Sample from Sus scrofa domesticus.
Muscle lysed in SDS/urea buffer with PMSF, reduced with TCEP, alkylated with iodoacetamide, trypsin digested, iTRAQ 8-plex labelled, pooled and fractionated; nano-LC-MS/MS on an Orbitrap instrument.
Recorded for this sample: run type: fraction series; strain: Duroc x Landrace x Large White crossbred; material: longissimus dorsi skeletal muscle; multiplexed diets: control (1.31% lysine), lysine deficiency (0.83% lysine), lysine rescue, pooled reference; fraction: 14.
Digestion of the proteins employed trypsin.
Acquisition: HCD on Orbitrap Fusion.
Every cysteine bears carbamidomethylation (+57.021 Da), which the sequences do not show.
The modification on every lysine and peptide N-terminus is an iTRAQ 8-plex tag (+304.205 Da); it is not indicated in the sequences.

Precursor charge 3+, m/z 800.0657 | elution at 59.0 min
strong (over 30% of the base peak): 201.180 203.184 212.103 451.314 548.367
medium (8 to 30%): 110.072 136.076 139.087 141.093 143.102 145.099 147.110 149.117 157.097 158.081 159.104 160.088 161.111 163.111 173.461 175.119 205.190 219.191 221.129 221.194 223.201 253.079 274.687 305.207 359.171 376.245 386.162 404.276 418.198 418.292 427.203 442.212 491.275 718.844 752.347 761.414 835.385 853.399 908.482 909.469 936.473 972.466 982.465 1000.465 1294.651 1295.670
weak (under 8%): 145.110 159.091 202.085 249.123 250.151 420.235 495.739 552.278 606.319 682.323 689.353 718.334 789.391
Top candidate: ADM[Oxidation]NTFPNFTFEDPK - 0.99
Modifications: oxidation on M3 | Elemental formula: C94[13C]14H160N24[15N]2O33S | Calculated monoisotopic mass: 2397.1772 Da | Precursor error: -0.8 ppm | Share of listed intensity explained: 32% | Backbone bonds with an ion: 7 of 14 | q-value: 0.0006 | Protein match: ATP synthase peripheral stalk subunit F6, mitochondrial (ATP5PF, P13618) | Taxon: Sus scrofa | Observed mass: 2397.175 Da
Matched peaks:
274.687 → y2++
359.171 → internal FPN
376.245 → b1
451.314 → y1
491.275 → b2
548.367 → y2
752.347 → b4
835.385 → b5-H2O
853.399 → b5
936.473 → b6-CH4SO
972.466 → a6
982.465 → b6-H2O
1000.465 → b6